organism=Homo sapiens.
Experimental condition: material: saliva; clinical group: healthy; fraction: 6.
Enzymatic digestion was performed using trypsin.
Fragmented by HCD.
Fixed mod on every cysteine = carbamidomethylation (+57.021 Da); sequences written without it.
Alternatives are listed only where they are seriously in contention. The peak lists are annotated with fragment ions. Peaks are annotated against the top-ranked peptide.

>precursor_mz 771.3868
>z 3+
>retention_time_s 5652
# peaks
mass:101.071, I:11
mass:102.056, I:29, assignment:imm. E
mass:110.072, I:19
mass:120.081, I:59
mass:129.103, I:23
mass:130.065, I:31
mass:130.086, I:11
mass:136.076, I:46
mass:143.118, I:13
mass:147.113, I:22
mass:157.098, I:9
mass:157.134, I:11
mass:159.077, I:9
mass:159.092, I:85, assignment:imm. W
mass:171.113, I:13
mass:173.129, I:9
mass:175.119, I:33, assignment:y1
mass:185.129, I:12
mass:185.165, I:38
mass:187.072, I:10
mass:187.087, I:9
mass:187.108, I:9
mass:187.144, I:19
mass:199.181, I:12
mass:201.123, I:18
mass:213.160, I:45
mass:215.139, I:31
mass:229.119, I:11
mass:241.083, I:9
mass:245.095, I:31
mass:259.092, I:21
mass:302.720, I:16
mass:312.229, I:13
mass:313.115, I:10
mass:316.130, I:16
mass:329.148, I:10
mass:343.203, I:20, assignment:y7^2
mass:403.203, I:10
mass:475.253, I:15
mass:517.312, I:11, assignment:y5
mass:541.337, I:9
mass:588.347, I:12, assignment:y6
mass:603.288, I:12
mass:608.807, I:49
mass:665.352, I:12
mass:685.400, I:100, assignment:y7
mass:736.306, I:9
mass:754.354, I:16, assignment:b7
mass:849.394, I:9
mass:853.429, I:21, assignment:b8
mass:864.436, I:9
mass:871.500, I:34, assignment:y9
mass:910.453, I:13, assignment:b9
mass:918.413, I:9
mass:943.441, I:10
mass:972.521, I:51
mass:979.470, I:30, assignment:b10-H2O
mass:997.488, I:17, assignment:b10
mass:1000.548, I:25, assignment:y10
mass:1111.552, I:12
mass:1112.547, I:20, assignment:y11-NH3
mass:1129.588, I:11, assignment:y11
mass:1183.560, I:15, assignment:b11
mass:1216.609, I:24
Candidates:
1) VPAELDEVGSWEEVSPATAAVR | secure
Modifications: none; Theoretical neutral mass: 2311.1332 Da; Error: +2.3 ppm; Backbone bonds with an ion: 11 of 21; Source protein: Rho GTPase-activating protein 27 (ARHGAP27, Q6ZUM4); Position in protein: 472-493; Species: Homo sapiens